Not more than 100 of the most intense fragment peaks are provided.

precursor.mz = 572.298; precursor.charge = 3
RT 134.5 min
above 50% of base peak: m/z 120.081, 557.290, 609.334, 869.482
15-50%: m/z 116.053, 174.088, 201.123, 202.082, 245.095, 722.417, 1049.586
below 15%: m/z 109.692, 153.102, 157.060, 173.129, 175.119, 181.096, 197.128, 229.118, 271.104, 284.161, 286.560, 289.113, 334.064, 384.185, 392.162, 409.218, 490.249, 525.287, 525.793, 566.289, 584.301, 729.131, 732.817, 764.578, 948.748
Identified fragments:
- Imm-F, 120.081
- int SL-CO, 173.129
- a2, 174.088
- y1, 175.119
- int VP, 197.128
- int SL, 201.123
- b2, 202.082
- int PM(+15.99), 245.095
- b3-H2O, 271.104
- b3, 289.113
- b4-H2O, 384.185
- int PM(+15.99)F, 392.162
- y3, 409.218
- y9^2, 557.290
- prec-H2O^3, 566.289
- b6-H2O, 584.301
- y5, 609.334
- y6, 722.417
- y7, 869.482
Candidates, best first:
1) NSSLTVPM(+15.99)FLSLFSR (near certain)
Formula: C77H123N19O23S
Calculated monoisotopic mass: 1713.8760 Da
Matched intensity: 76%
Bonds covered: 8 of 14
Source protein: Myb-binding protein 1A (Mybbp1a, Q7TPV4)
Location: 985-999
Neutral mass: 1713.872 Da

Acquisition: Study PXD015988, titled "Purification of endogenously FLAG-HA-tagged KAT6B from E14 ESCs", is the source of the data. This one is from Mus musculus. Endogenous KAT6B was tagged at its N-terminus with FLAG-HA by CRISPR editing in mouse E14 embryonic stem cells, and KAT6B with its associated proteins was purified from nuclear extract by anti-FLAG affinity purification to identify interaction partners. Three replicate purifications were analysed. The sample: strain: E14 embryonic stem cells; material: nuclear extract; genotype: endogenous N-terminal FLAG-HA-tagged Kat6b; treatment: FLAG affinity purification, bait KAT6B; extract: anti-FLAG pull-down eluate, in-gel trypsin digest. Digestion enzyme: trypsin. Fragment spectra were generated by HCD and measured on Orbitrap Fusion Lumos.